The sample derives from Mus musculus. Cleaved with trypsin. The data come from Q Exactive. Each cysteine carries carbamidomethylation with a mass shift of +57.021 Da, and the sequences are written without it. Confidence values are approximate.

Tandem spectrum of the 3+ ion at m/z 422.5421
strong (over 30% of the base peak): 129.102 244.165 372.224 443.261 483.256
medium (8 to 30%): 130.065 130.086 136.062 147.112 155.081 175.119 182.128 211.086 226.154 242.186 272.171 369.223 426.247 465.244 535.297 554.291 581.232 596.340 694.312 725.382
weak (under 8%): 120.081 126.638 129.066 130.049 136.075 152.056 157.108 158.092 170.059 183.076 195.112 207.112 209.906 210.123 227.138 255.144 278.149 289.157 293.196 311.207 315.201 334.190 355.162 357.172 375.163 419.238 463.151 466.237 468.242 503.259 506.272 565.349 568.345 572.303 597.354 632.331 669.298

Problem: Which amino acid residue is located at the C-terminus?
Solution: Lysine [K].

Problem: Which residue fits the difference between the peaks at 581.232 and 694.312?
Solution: The spacing comes out at 113.080. That corresponds to leucine or isoleucine (L/I), residue mass 113.084.

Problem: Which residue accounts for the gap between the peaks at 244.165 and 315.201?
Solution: The spacing comes out at 71.036. That corresponds to alanine (A), residue mass 71.037.

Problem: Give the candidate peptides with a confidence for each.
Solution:
  KLS(+79.97)GDLEAGAPK	secure, 99%

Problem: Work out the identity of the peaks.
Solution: 147.112 (y1 +K), 244.165 (y2 +P), 315.201 (y3 +A), 372.224 (y4 +G), 443.261 (y5 +A), 572.303 (y6 +E), 242.186 (b2 +KL), 581.232 (b5 +S(+79.97)GD), 694.312 (b6 +L), 129.102 (y1-H2O), 130.086 (y1-NH3), 226.154 (y2-H2O), 227.138 (y2-NH3), 554.291 (y6-H2O), 334.190 (y7-H2O++), 311.207 (b3-H3PO4), 483.256 (b5-H3PO4), 596.340 (b6-H3PO4), 725.382 (b7-H3PO4), 129.066 (int(AG))

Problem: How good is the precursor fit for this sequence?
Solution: The calculated m/z is 422.5428, so the error is -1.5 ppm.

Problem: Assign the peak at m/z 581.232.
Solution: The m/z 581.232 peak is b5, meaning the first 5 residues (KLSGD), charge 1+.

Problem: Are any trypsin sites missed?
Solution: The number of missed sites is 1: after K1.